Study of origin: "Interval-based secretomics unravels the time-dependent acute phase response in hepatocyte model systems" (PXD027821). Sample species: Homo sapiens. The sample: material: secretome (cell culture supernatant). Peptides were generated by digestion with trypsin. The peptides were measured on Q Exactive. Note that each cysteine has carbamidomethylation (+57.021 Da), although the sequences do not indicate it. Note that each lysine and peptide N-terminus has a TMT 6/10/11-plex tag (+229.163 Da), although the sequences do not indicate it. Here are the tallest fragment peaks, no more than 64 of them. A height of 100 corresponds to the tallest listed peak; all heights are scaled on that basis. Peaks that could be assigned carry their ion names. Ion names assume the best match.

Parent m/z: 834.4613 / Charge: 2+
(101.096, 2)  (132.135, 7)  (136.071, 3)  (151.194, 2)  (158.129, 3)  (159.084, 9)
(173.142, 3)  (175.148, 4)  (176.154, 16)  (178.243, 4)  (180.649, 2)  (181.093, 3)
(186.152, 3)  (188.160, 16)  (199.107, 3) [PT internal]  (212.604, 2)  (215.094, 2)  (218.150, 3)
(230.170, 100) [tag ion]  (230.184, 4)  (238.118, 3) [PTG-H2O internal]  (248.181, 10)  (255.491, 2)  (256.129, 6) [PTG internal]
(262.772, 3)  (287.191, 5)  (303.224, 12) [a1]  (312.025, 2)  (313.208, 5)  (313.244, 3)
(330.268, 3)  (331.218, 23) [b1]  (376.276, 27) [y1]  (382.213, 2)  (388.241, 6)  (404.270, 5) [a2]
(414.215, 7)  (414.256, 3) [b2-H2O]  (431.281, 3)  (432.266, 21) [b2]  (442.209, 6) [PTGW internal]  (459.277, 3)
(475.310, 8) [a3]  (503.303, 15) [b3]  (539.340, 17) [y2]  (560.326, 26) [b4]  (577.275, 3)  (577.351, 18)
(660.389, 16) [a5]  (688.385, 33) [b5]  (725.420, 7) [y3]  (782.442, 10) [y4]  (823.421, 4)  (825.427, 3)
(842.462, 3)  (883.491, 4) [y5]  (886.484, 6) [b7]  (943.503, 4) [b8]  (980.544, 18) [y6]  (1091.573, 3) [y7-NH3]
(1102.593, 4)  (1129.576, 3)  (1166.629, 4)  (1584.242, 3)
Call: TTAGQPTGWYK
Confidence in the match: 0.99
Modifications: only the fixed ones
Molecular formula: C71[13C]8H120N16[15N]2O21
Explained intensity: 67%
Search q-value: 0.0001
Protein match: N-sulphoglucosamine sulphohydrolase (SGSH, P51688)
Order not fixed by the main ion series: none